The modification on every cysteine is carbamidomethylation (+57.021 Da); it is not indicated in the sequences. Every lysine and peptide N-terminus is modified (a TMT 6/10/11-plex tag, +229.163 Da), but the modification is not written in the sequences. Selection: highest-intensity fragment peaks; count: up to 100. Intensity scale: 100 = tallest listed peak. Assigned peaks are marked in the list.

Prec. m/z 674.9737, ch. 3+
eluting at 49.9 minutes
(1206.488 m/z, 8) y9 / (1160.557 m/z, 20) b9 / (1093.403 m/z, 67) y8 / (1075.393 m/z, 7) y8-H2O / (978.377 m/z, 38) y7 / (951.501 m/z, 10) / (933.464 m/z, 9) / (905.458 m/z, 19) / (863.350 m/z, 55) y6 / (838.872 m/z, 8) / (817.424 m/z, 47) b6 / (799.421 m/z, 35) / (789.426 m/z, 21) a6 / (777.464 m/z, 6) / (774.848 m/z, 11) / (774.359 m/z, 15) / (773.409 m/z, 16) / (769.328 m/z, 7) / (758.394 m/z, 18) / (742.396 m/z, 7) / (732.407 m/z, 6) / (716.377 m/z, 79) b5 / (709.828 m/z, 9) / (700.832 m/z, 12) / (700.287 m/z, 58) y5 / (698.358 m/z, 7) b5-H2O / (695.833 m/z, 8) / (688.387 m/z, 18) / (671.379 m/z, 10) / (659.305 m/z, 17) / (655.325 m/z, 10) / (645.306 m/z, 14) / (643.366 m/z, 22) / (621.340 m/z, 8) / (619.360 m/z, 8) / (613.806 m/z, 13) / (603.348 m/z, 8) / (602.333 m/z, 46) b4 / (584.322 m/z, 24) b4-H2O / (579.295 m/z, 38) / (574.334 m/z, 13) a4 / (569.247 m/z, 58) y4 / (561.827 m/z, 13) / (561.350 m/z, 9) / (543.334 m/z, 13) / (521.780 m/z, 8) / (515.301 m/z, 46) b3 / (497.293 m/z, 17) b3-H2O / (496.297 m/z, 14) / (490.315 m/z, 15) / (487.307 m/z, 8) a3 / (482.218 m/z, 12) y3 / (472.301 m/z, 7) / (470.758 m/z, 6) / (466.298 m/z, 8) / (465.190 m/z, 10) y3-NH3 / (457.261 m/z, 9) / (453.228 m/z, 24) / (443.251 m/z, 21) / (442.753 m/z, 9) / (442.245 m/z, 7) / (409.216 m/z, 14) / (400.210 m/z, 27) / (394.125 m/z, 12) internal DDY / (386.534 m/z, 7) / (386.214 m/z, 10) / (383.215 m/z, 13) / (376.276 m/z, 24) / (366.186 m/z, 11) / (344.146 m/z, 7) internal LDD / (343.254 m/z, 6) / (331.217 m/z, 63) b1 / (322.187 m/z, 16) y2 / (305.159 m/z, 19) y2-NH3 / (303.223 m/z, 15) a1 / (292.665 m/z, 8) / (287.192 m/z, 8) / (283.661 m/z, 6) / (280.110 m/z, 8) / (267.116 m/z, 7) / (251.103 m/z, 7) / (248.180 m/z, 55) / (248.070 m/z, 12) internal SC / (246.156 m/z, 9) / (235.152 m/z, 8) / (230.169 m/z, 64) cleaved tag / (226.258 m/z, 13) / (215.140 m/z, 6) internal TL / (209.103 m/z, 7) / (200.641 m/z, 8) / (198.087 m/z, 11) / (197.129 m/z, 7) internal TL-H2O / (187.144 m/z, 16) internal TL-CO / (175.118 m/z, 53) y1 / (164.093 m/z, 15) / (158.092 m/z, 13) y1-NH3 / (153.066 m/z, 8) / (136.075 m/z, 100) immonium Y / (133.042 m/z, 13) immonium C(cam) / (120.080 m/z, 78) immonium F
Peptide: TPSSNTLDDYMSCFR - 0.99
Modifications: only the fixed ones; Formula: C82[13C]4H132N21[15N]O30S2; Intensity explained: 58%; Bond coverage: 13 of 14; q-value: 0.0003; Protein: Dual specificity protein kinase TTK (TTK, P33981); Species: Homo sapiens

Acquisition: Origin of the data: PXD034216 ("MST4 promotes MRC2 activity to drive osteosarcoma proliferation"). Sample source (organism): Homo sapiens. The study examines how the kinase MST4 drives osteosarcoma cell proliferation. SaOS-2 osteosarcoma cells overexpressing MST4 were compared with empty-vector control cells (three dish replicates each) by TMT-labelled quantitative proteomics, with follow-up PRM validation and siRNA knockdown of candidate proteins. Sample details: strain: SaOS-2; material: osteosarcoma cells; tmt mix: MST4 overexpression and empty vector control, three replicates each. Digestion of the proteins employed trypsin. MS2 spectra: HCD, acquired on Orbitrap Fusion.